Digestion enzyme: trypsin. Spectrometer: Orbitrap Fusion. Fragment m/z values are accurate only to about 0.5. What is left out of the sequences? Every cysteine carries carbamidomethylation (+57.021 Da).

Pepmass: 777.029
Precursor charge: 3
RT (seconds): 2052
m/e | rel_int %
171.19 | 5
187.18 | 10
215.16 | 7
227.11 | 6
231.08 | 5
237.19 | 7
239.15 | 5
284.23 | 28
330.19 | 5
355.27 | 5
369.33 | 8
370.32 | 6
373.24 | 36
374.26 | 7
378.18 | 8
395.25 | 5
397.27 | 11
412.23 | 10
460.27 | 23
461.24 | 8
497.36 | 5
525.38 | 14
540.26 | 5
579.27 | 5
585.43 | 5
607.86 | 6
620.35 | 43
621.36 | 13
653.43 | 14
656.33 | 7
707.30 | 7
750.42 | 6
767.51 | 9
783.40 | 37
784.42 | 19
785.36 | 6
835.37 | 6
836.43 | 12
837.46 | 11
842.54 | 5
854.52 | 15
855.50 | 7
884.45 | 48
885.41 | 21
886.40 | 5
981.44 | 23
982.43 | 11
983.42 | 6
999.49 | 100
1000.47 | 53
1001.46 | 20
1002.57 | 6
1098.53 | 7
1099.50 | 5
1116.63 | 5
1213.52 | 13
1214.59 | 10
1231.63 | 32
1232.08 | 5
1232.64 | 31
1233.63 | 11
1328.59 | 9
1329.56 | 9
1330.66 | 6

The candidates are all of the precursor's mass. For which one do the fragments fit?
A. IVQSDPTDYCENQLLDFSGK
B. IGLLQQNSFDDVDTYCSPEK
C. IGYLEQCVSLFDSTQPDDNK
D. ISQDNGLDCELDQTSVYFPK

Best fit: B

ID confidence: 99%
Annotated peaks: 171.19: b2; 187.18: y3++; 284.23: b3; 355.27: y3-H2O; 369.33: a4; 373.24: y3; 374.26: y3 isotope; 397.27: b4; 460.27: y4; 461.24: y4 isotope; 497.36: a5; 525.38: b5; 620.35: y5; 621.36: y5 isotope; 653.43: b6; 750.42: b7-NH3; 767.51: b7; 783.40: y6; 784.42: y6 isotope; 836.43: b8-H2O; 854.52: b8; 884.45: y7; 885.41: y7 isotope; 981.44: y8-H2O; 999.49: y8; 1000.47: y8 isotope; 1098.53: y9; 1099.50: y9 isotope; 1116.63: b10; 1213.52: y10; 1214.59: y10 isotope; 1231.63: b11; 1328.59: y11; 1329.56: y11 isotope